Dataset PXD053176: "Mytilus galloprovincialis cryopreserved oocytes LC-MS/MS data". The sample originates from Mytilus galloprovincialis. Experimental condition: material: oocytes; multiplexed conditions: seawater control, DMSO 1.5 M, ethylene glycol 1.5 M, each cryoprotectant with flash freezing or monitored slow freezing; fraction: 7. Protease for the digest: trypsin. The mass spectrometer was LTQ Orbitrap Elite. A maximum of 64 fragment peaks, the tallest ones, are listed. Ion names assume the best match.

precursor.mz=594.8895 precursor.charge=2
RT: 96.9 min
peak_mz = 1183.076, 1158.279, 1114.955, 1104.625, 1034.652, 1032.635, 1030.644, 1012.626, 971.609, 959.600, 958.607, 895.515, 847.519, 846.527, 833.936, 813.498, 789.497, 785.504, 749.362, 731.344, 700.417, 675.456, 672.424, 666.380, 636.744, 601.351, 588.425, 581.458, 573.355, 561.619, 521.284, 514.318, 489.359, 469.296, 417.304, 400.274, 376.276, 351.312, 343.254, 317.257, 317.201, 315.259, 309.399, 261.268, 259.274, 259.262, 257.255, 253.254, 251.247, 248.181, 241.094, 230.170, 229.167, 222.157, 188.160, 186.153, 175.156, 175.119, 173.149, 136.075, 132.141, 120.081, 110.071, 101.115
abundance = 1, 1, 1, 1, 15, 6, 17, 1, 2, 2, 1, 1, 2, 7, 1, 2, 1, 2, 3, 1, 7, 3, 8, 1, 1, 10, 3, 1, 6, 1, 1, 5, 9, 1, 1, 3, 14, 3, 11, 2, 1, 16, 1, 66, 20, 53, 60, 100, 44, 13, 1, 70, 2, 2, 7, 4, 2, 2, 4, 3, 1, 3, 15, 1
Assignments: [(376.276, "y1 +K(+229.16)"), (489.359, "y2 +L"), (588.425, "y3 +V"), (675.456, "y4 +S"), (789.497, "y5 +N"), (846.527, "y6 +G"), (343.254, "b1 +(+229.16)-L"), (400.274, "b2 +G"), (514.318, "b3 +N"), (601.351, "b4 +S"), (700.417, "b5 +V"), (813.498, "b6 +L"), (315.259, "a1"), (573.355, "a4"), (672.424, "a5"), (785.504, "a6"), (230.170, "intact tag")]
Possible sequences: {"(+229.16)-LGNSVLK(+229.16)": "probable"}
Modifications: a TMT 6/10/11-plex tag on the N-terminus and a TMT 6/10/11-plex tag on K7; Error: +0.1 ppm; Cleavages seen: 6 of 6; Source protein: Spectrin beta (MGAL_10B018928, A0A8B6F9T9); Measured neutral mass: 1187.764 Da; Residues whose order the peaks leave open: none